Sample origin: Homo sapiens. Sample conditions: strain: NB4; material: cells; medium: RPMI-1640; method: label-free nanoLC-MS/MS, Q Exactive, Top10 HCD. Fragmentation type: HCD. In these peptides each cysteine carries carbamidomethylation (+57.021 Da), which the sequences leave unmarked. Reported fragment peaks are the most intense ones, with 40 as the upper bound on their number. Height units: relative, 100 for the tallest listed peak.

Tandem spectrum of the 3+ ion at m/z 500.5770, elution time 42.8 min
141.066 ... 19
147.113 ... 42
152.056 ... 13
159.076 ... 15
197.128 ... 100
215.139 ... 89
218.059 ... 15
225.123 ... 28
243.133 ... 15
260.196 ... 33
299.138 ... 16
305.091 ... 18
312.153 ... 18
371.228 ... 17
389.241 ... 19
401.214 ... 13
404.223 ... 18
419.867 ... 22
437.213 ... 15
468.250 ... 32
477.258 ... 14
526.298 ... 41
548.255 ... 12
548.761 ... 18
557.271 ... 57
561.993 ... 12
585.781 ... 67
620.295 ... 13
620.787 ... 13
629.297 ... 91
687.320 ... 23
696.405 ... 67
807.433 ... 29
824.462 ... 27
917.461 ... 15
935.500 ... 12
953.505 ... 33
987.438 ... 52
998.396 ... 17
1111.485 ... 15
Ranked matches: {"ELSGCEQGLHEIK": "high, 99%"}
Elemental formula: C62H102N18O23S; Precursor error: +0.4 ppm; Backbone bonds with an ion: 10 of 12; Source protein: Methylated-DNA--protein-cysteine methyltransferase (MGMT, P16455); Precursor neutral mass: 1498.709 Da
Peak labels: y1 147.11, y2 260.20, y3 389.24, y4 526.30, y6 696.41, y7 824.46, y8 953.51, y8^2+ 477.26, y9^2+ 557.27, y10^2+ 585.78, y11^2+ 629.30, y11^3+ 419.87, b2 243.13, b10 1111.49, y3-H2O 371.23, y7-NH3 807.43, y7-NH3^2+ 404.22, y8-H2O 935.50, y8-H2O^2+ 468.25, y9-NH3^2+ 548.76, y11-H2O^2+ 620.30, y11-NH3^2+ 620.79, b2-H2O 225.12, b3-H2O 312.15, a2 215.14, internal GC 218.06, internal SGC 305.09, internal GLHE 437.21